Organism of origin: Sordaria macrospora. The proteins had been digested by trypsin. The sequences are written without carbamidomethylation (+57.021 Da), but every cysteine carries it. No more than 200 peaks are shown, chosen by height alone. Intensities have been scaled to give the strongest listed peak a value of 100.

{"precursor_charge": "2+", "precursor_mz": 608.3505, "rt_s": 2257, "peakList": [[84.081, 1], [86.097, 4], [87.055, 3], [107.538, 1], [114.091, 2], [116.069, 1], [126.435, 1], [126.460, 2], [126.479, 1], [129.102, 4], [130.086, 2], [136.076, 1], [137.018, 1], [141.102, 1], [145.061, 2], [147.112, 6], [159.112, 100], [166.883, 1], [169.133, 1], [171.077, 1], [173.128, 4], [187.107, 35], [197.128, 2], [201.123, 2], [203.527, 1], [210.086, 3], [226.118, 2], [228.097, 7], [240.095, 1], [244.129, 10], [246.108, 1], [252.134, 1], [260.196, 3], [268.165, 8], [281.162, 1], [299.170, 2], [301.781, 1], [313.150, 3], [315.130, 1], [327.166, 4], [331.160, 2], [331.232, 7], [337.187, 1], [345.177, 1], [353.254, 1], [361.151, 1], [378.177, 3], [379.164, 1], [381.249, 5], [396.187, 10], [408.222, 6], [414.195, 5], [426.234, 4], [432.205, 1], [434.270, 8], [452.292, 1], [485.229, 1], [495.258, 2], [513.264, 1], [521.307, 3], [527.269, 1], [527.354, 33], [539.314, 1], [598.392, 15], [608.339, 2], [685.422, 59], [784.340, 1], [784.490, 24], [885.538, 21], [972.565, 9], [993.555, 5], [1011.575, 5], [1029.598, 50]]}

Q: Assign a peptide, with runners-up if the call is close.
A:
  SVGSTVSAPVALK (confident, 99%)

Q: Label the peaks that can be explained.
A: 159.112 = a2, 685.422 = y7, 1029.598 = y11, 187.107 = b2, 527.354 = y5, 784.490 = y8, 885.538 = y9, 598.392 = y6, 244.129 = b3, 972.565 = y10, 434.270 = y9-H2O(2+), 268.165 = internal-APV, 331.232 = y3, 228.097 = internal-GST-H2O, 147.112 = y1, 1011.575 = y11-H2O, 414.195 = b5-H2O, 381.249 = internal-PVAL, 86.097 = L/I immonium, 173.128 = internal-TV-CO, 129.102 = y1-H2O, 260.196 = y2, 313.150 = b4-H2O, 145.061 = internal-GS, 331.160 = b4, 130.086 = y1-NH3, 197.128 = internal-PV, 226.118 = b3-H2O, 201.123 = internal-TV, 169.133 = internal-PV-CO, 246.108 = internal-GST, 432.205 = b5, 513.264 = b6-H2O, 84.081 = K-NH3 immonium, 345.177 = internal-VGST

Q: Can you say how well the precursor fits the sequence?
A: Since the calculated m/z is 608.3508, the error works out to -0.5 ppm.

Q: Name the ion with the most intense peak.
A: What appears at m/z 159.112 is a2, namely the first 2 residues (SV), charge 1+, minus CO.

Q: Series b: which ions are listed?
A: b2, b3, b4 and b5.